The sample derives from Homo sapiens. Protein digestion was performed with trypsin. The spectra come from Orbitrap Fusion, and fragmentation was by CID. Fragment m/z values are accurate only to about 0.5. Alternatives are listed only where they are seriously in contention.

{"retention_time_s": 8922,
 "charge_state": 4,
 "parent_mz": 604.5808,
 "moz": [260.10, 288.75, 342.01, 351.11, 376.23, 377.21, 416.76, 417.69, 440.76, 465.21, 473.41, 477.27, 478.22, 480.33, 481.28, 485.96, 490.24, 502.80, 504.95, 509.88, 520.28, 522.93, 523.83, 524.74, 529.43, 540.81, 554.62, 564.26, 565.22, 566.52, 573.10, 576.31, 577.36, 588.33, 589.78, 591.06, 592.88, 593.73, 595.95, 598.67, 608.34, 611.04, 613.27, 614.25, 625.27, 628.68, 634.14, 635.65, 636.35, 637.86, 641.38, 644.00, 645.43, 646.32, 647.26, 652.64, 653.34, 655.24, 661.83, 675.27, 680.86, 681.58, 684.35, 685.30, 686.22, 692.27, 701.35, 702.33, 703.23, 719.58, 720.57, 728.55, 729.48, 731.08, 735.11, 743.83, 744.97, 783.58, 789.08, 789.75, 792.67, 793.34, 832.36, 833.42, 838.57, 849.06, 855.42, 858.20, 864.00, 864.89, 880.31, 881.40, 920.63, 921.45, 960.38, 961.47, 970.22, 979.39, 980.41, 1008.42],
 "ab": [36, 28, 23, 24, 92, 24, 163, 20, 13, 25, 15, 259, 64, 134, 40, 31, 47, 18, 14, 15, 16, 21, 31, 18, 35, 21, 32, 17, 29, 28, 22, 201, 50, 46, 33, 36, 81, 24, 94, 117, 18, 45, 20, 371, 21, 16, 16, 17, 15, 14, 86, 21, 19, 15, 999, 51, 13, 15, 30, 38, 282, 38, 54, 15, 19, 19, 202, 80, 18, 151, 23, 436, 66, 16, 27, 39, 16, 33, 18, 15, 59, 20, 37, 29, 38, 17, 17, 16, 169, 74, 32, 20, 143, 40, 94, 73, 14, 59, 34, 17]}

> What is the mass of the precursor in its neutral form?
It is 2414.294 Da, since (m/z − 1.00728) × 4 gives that value.

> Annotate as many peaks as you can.
376.23 = y1 | 377.21 = y1 13C | 416.76 = b6^2 | 477.27 = y2 | 478.22 = y2 13C | 576.31 = y3 | 577.36 = y3 13C | 588.33 = b4 | 598.67 = y9^2 | 701.35 = b5 | 702.33 = b5 13C | 719.58 = y11-H2O^2 | 728.55 = y11^2 | 832.36 = b6 | 864.00 = b14^2 | 920.63 = b15^2 | 960.38 = b7 | 961.47 = b7 13C

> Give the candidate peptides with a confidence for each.
[TMT6plex]-DAATIMQPYFTSNGLVTK[TMT6plex]
Certainty: very high, 99%